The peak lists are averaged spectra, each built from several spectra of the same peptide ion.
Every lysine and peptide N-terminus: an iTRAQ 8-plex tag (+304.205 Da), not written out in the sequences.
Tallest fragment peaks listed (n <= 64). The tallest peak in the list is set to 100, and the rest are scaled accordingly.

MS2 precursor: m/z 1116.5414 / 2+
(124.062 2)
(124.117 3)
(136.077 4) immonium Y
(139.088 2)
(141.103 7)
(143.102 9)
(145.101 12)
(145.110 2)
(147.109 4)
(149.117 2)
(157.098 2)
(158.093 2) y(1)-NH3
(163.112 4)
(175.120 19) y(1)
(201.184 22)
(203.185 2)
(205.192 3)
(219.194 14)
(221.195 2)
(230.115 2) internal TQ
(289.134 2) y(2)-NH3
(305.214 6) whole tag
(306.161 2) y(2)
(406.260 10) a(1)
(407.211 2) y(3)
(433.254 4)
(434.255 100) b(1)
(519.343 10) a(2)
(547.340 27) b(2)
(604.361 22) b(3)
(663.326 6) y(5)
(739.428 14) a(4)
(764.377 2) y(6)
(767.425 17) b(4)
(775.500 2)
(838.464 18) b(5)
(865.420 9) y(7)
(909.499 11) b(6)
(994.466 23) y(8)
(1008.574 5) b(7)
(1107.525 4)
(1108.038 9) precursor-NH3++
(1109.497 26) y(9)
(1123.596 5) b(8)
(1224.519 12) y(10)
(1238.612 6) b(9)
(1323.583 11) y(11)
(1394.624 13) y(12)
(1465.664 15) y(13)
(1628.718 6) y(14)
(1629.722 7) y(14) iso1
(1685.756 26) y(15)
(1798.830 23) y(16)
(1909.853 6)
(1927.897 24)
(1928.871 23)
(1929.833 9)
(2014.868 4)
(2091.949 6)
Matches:
1. ELGYAAVDDETTQQTMR (almost certain, 99%)
Molecular formula: C86[13C]7H150N25[15N]O35S
Backbone bonds with an ion: 15 of 16
Organism: Escherichia coli

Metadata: Organism: Escherichia coli. How were the ions fragmented? By HCD.